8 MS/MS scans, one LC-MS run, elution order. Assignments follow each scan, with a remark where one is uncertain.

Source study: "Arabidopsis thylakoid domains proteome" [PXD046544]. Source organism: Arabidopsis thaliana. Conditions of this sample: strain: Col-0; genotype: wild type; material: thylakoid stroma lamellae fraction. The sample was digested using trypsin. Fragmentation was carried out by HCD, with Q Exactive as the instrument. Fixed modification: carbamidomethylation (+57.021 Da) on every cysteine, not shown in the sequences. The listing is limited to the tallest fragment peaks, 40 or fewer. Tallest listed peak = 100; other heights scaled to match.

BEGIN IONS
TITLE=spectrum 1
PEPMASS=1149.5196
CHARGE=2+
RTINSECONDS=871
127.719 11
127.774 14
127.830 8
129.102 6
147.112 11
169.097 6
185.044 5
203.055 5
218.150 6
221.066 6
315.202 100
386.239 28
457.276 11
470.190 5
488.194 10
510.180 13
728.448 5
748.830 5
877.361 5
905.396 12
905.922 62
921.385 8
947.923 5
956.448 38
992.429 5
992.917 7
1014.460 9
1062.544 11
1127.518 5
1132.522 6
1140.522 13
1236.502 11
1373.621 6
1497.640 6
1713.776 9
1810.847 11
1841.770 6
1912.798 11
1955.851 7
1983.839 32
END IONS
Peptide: AAEDTPPATASSDSSSTTAAAAPAK + a sodium ion in place of a proton (+21.982 Da) (site open) (prob. 40%); else something else (prob. 60%)
Identified fragments: 147.112 -> y1, 218.150 -> y2, 315.202 -> y3, 386.239 -> y4, 457.276 -> y5, 1062.544 -> y12, 1373.621 -> y15, 1713.776 -> y19, 1810.847 -> y20, 905.922 -> y20++, 956.448 -> y21++, 488.194 -> b5, 1236.502 -> b13, 1841.770 -> b20, 1912.798 -> b21, 1983.839 -> b22, 129.102 -> y1-H2O, 947.923 -> y21-NH3++, 470.190 -> b5-H2O, 1955.851 -> a22, 1140.522 -> prec-H2O++, 169.097 -> internal-PA

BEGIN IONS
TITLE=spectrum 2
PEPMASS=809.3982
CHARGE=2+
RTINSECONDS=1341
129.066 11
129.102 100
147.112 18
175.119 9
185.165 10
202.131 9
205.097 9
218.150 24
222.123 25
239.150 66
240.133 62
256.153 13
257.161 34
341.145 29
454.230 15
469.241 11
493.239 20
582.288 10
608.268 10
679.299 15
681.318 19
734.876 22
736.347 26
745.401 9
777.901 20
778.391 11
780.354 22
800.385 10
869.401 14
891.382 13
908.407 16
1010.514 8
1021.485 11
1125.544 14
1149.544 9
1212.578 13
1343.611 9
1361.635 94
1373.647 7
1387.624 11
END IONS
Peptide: KQPDQLQTADGW(diox)AK (prob. 90%)
Identified fragments: 147.112 -> y1, 218.150 -> y2, 493.239 -> y4, 608.268 -> y5, 679.299 -> y6, 780.354 -> y7, 908.407 -> y8, 1021.485 -> y9, 1149.544 -> y10, 1361.635 -> y12, 681.318 -> y12++, 257.161 -> b2, 469.241 -> b4, 1010.514 -> b9, 1125.544 -> b10, 736.347 -> b13++, 129.102 -> y1-H2O, 891.382 -> y8-NH3, 1343.611 -> y12-H2O, 239.150 -> b2-H2O, 240.133 -> b2-NH3, 800.385 -> prec-H2O++, 341.145 -> internal-QPD, 454.230 -> internal-PDQL, 582.288 -> internal-PDQLQ

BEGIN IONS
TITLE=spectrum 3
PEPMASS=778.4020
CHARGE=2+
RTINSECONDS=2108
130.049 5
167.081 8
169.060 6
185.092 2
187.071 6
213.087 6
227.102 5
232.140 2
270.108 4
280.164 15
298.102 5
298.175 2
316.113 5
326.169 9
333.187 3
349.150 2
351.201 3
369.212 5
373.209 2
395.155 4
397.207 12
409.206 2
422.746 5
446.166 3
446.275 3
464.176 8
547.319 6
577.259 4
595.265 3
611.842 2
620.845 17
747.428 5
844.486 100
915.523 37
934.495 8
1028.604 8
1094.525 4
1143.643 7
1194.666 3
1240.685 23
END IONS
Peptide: EGEPS(fo)IAPSLTLTGR (prob. 90%)
Identified fragments: 232.140 -> y2, 333.187 -> y3, 446.275 -> y4, 547.319 -> y5, 747.428 -> y7, 844.486 -> y8, 422.746 -> y8++, 915.523 -> y9, 1028.604 -> y10, 1143.643 -> y11, 1240.685 -> y12, 620.845 -> y12++, 187.071 -> b2, 316.113 -> b3, 611.842 -> y12-H2O++, 169.060 -> b2-H2O, 298.102 -> b3-H2O, 395.155 -> b4-H2O, 167.081 -> internal-PS-H2O, 185.092 -> internal-PS, 213.087 -> internal-PS(fo), 227.102 -> internal-EP, 280.164 -> internal-PSL-H2O, 298.175 -> internal-PSL, 326.169 -> internal-PS(fo)I, 369.212 -> internal-IAPS, 373.209 -> internal-TLTG, 397.207 -> internal-PS(fo)IA

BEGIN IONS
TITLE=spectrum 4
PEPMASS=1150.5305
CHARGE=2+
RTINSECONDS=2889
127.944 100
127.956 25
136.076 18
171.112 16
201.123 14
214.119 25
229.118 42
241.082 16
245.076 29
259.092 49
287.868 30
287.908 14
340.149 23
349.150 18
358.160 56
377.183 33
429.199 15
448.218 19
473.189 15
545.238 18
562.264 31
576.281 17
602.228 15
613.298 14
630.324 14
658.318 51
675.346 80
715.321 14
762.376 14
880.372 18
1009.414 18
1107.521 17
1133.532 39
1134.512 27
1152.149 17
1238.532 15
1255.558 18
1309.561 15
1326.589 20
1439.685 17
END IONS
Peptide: VNYANISTN(deam)NYALDEVEEVAA (prob. 65%); else VNYANISTNN(deam)YALDEVEEVAA (prob. 20%); else something else (prob. 15%)
These differ only in where the modification sits.
Identified fragments (best match): 214.119 -> b2, 377.183 -> b3, 448.218 -> b4, 562.264 -> b5, 675.346 -> b6, 762.376 -> b7, 1255.558 -> b11, 1326.589 -> b12, 1439.685 -> b13, 545.238 -> b5-NH3, 658.318 -> b6-NH3, 1238.532 -> b11-NH3, 1309.561 -> b12-NH3, 340.149 -> internal-LDE-H2O, 349.150 -> internal-NYA, 358.160 -> internal-LDE, 429.199 -> internal-ALDE, 473.189 -> internal-DEVE, 136.076 -> imm. Y

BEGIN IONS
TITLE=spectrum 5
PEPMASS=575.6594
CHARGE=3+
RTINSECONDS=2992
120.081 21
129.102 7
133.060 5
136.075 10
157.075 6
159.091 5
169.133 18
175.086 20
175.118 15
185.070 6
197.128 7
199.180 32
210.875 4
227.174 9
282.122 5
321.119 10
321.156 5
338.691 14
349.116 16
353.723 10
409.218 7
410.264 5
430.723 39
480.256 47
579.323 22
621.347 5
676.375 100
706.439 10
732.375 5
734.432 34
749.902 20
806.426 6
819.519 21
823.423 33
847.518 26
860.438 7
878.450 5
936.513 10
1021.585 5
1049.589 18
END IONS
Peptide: IIFRGFIW(ox)PVAAYR (prob. 90%)
Identified fragments: 175.118 -> y1, 409.218 -> y3, 480.256 -> y4, 579.323 -> y5, 676.375 -> y6, 338.691 -> y6++, 878.450 -> y7, 749.902 -> y12++, 227.174 -> b2, 734.432 -> b6, 847.518 -> b7, 1049.589 -> b8, 321.156 -> y2-NH3, 199.180 -> a2, 706.439 -> a6, 819.519 -> a7, 169.133 -> internal-PV-CO, 197.128 -> internal-PV, 120.081 -> imm. F, 136.075 -> imm. Y, 159.091 -> imm. W

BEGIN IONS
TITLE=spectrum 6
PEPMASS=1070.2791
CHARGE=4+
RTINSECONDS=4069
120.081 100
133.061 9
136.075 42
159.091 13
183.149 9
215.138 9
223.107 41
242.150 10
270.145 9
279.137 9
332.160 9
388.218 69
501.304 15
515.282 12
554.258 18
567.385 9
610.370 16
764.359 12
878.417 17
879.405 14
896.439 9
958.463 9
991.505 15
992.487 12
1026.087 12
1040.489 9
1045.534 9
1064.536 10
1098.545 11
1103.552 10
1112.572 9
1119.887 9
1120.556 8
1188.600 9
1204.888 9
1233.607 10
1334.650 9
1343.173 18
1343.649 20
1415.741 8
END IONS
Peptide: SNDPIGFNIVDVLAWGSIGHIVAYYILATSSNGYDPSFFG with an M+1 precursor (prob. 55%); else something else (prob. 45%)
Identified fragments: 223.107 -> y2, 554.258 -> y5, 958.463 -> b9, 1103.552 -> b21++, 1188.600 -> b23++, 1040.489 -> b10-NH3, 1343.173 -> b25-NH3++, 332.160 -> internal-PSF, 120.081 -> imm. F, 136.075 -> imm. Y, 159.091 -> imm. W

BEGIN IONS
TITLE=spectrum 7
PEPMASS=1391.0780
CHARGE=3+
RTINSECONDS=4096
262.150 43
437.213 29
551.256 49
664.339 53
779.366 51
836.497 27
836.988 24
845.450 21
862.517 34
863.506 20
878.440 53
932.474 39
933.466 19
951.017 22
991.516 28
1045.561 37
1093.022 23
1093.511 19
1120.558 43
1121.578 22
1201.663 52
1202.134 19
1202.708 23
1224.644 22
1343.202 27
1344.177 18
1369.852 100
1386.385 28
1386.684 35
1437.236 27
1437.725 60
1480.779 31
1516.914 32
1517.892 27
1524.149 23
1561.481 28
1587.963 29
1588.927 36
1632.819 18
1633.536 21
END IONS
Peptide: NIDFAAHNAQEDQGSVLFNLIGNLAFPALLIGGLFLLSR with an M+2 precursor (prob. 40%); else N(deam)IDFAAHNAQEDQGSVLFNLIGNLAFPALLIGGLFLLSR with an M+1 precursor (prob. 10%); else something else (prob. 50%)
The 1 Da shift has two readings: isotope or deamidation.
Identified fragments (best match): 262.150 -> y2, 862.517 -> y8, 1369.852 -> y13, 1516.914 -> y14, 1587.963 -> y15, 1093.022 -> b20++

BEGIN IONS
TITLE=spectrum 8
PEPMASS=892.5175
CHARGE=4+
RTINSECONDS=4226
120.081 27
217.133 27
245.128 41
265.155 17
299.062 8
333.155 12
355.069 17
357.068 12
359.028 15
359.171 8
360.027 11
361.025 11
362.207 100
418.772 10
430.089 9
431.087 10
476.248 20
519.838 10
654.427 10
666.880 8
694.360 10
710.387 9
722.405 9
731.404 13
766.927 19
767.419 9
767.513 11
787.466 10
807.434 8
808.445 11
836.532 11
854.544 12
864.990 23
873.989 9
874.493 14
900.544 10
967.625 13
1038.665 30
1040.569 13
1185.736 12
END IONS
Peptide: IRGTLLLSLAFM(ox)EALTIYGLVVALALLFANPFV with an M+1 precursor (prob. 99%)
Identified fragments: 265.155 -> y2, 362.207 -> y3, 476.248 -> y4, 694.360 -> y6, 807.434 -> y7, 654.427 -> b6, 767.513 -> b7, 854.544 -> b8, 967.625 -> b9, 1038.665 -> b10, 519.838 -> b10++, 1185.736 -> b11, 666.880 -> b12++, 731.404 -> b13++, 766.927 -> b14++, 873.989 -> b16++, 1040.569 -> b19++, 836.532 -> b8-H2O, 418.772 -> b8-H2O++, 722.405 -> b13-H2O++, 864.990 -> b16-H2O++, 217.133 -> internal-PF-CO, 245.128 -> internal-PF, 333.155 -> internal-FAN, 359.171 -> internal-NPF, 120.081 -> imm. F, 874.493 -> b16++ isotope